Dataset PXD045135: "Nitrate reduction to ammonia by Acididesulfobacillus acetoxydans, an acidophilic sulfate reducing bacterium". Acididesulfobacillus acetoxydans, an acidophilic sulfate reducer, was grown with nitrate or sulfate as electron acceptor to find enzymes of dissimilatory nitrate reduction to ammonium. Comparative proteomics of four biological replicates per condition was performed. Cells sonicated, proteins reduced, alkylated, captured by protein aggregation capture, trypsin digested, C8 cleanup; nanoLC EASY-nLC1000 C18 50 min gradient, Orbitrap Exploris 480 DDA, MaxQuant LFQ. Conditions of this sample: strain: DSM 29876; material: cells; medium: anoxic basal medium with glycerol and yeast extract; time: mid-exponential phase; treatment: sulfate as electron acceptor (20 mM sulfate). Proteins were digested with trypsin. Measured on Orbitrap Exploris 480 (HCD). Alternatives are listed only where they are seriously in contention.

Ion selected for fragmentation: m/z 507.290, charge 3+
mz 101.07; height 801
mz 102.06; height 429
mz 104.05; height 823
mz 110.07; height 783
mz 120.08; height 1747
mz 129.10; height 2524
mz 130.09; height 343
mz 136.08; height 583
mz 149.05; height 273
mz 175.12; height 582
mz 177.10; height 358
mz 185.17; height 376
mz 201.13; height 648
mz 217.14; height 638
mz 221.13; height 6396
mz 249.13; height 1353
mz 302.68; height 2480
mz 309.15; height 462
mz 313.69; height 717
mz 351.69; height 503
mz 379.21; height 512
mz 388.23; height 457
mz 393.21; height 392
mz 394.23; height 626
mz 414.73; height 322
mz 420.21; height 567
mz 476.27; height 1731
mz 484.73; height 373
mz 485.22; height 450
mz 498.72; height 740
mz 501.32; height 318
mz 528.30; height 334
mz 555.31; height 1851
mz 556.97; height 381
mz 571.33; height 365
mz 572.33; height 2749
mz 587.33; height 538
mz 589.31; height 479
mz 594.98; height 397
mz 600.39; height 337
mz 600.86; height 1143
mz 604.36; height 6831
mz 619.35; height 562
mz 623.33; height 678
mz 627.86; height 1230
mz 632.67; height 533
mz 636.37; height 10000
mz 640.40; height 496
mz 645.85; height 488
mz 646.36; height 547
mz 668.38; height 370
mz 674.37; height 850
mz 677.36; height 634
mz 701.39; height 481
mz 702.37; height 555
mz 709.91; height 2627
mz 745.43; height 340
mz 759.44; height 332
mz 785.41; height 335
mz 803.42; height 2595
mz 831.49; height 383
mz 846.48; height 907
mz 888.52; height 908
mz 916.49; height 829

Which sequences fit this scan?
* TFANRVNIPGFRK - 99%

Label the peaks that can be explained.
{"604.36": "y5", "302.68": "y5 2+", "831.49": "y7 +NI", "600.86": "y10 2+ +NRV", "636.37": "y11 2+ +A", "709.91": "y12 2+ +F", "249.13": "b2 +TF", "803.42": "b7", "916.49": "b8 +I", "129.10": "y1-H2O", "130.09": "y1-NH3", "587.33": "y5-NH3", "627.86": "y11-NH3 2+", "701.39": "y12-NH3 2+", "785.41": "b7-H2O", "393.21": "b7-H2O 2+", "221.13": "a2", "120.08": "Imm-F"}

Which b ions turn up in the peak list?
b2, b7 and b8.